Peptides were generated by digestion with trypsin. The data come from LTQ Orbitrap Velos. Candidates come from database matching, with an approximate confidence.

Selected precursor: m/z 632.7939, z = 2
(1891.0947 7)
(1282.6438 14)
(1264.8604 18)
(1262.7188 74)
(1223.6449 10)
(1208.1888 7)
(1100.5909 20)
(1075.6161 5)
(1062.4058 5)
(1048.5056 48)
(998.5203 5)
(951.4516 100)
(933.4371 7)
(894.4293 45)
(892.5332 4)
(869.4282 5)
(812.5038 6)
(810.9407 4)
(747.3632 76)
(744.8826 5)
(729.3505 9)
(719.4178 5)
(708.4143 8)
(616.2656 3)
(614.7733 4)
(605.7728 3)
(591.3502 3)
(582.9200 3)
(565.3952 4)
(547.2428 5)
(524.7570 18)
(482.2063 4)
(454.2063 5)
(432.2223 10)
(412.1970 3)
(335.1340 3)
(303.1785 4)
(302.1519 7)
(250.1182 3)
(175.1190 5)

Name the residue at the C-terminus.
R, arginine.

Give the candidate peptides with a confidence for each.
[+42.0106]-SSPGFLSDEQR (firm)

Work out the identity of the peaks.
- 175.1190: y1
- 302.1519: int PGF
- 303.1785: y2
- 432.2223: y3
- 524.7570: y9++
- 547.2428: y4
- 616.2656: y5-H2O
- 729.3505: y6-H2O
- 747.3632: y6
- 894.4293: y7
- 933.4371: y8-H2O
- 951.4516: y8
- 1048.5056: y9

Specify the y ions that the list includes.
y1, y2, y3, y4, y6, y7, y8 and y9.

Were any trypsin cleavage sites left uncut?
None were missed.

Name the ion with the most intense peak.
m/z 951.4516: y8, the last 8 residues (GFLSDEQR), charge 1+.

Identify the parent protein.
MI domain-containing protein (LOC112278360, A0A2K1IAX4), residues 2 to 12.